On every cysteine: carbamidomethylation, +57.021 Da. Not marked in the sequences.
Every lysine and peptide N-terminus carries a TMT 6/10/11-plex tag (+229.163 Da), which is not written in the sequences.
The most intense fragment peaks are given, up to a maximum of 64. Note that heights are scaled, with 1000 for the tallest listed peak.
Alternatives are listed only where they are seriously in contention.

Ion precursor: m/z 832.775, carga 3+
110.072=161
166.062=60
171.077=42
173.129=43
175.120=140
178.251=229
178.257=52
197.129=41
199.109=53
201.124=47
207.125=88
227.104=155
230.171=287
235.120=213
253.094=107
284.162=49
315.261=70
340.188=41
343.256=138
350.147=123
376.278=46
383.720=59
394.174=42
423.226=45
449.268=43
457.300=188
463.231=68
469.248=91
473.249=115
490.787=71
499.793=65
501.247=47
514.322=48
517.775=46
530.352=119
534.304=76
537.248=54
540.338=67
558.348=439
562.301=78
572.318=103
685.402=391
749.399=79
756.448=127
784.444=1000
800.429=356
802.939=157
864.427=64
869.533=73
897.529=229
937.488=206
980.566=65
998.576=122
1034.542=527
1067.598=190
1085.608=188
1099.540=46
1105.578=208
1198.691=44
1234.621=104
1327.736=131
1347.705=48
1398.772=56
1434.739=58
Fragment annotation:
| m/z | ion |
|---|---|
| 175.120 | y1 +R |
| 537.248 | y4 +SQM(ox) |
| 749.399 | y6 +LV |
| 864.427 | y7 +D |
| 501.247 | y8²⁺ +H |
| 343.256 | b1 +I |
| 457.300 | b2 +N |
| 558.348 | b3 +T |
| 784.444 | b5 +PE |
| 897.529 | b6 +I |
| 998.576 | b7 +T |
| 1085.608 | b8 +S |
| 1198.691 | b9 +L |
| 1327.736 | b10 +E |
| 1398.772 | b11 +A |
| 473.249 | y4-CH4SO |
| 572.318 | y5-CH4SO |
| 685.402 | y6-CH4SO |
| 800.429 | y7-CH4SO |
| 937.488 | y8-CH4SO |
| 469.248 | y8-CH4SO²⁺ |
| 1034.542 | y9-CH4SO |
| 1105.578 | y10-CH4SO |
| 1234.621 | y11-CH4SO |
| 1347.705 | y12-CH4SO |
| 1434.739 | y13-CH4SO |
| 540.338 | b3-H2O |
| 980.566 | b7-H2O |
| 1067.598 | b8-H2O |
| 315.261 | a1 |
| 530.352 | a3 |
| 756.448 | a5 |
| 869.533 | a6 |
| 173.129 | SL-CO internal |
| 199.109 | TP internal |
| 201.124 | SL internal |
| 207.125 | PH-CO internal |
| 227.104 | PE internal |
| 235.120 | PH internal |
| 253.094 | HD internal |
| 340.188 | PEI internal |
| 350.147 | PHD internal |
| 463.231 | PHDL internal |
| 562.301 | PHDLV internal |
| 110.072 | imm. H |
| 230.171 | tag ion |
Sequences that fit:
1. INTPEITSLEAPHDLVSQM(ox)R: confident, 99%
Mods: oxidation on M19 | Elemental formula: C104[13C]4H179N28[15N]O36S | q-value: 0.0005 | From protein: UDP-N-acetylglucosamine 1-carboxyvinyltransferase (murA, B8FZ31) | Location: 73-92 | Taxon: Desulfitobacterium hafniense | Measured neutral mass: 2495.303 Da | Order not shown by the fragments: P4-E5, L15-V16, S17-M19

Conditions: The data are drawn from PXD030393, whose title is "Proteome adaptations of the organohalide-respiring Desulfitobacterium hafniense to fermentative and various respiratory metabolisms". The sample was obtained from Desulfitobacterium hafniense DCB-2. Sample conditions: strain: DCB-2; material: cells; extract: OFF-Gel peptide fraction; fraction: 02. The proteins had been digested by trypsin. MS instrument: Orbitrap Fusion Lumos | fragmentation: HCD.